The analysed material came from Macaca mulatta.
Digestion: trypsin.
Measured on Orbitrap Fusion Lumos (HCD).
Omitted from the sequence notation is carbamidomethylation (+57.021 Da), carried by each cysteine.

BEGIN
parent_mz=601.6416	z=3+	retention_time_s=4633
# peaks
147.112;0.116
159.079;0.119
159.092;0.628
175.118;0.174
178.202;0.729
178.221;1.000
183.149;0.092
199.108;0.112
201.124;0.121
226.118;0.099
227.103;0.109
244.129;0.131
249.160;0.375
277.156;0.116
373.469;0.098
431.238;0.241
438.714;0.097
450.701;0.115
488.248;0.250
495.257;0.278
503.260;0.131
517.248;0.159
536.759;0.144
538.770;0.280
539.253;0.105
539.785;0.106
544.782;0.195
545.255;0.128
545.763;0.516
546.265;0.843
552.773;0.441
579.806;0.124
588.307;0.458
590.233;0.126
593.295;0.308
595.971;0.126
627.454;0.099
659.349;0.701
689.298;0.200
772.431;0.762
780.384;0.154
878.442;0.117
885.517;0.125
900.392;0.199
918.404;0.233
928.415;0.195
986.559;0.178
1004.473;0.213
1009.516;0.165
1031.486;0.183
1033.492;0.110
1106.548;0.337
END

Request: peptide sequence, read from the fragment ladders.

The precursor m/z of 601.6416 at charge 3+ translates to a neutral mass of 1801.903 Da.

y ladder as read from the C-terminus, with water plus a proton (19.018) as the base:
y1 175.118: +156.100 = R
y3 431.238: +256.120 = a gap consistent with Q + Q
y4 546.265: +115.027 = D
y5 659.349: +113.084 = L/I
y6 772.431: +113.082 = L/I
y7 885.517: +113.086 = L/I
y8 986.559: +101.042 = T
From the final y ion to the full peptide (MH+): 816.35 = a gap (residues unknown)

Take a proton (1.007) as the start and read the b series from the N-terminus:
b2 244.129: +243.122 = a gap that could be D + K, or R + S
b(n) 590.233: +346.104 = a gap that could be C(+57.02) + W
b(n) 689.298: +99.065 = V
b(n) 918.404: +229.106 = a gap that could be Q + T
b(n) 1031.486: +113.082 = L/I

Joining the ladders at b 689.298 and y 986.559: 128.06 = Q

These singly charged ions give only part of the sequence: [243.122][346.104]VQTLLLD[256.120]R. Leu and Ile weigh the same, so both are written L.

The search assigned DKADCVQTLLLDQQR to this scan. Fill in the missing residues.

243.122 = DK (calculated 243.122)
346.104 = ADC(+57.02) (calculated 346.095)
256.120 = QQ (calculated 256.117)
The peptide's calculated mass is 1801.899 Da.

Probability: 99%
Peak annotations: y1 at 175.118; b2-H2O at 226.118; b2-NH3 at 227.103; b2 at 244.129; y3 at 431.238; b8-H2O++ at 450.701; y4 at 546.265; b5 at 590.233; p-NH3+++ at 595.971; y5 at 659.349; b6 at 689.298; y6 at 772.431; y13++ at 780.384; y7 at 885.517; b8-H2O at 900.392; b8 at 918.404; y8 at 986.559; b9 at 1031.486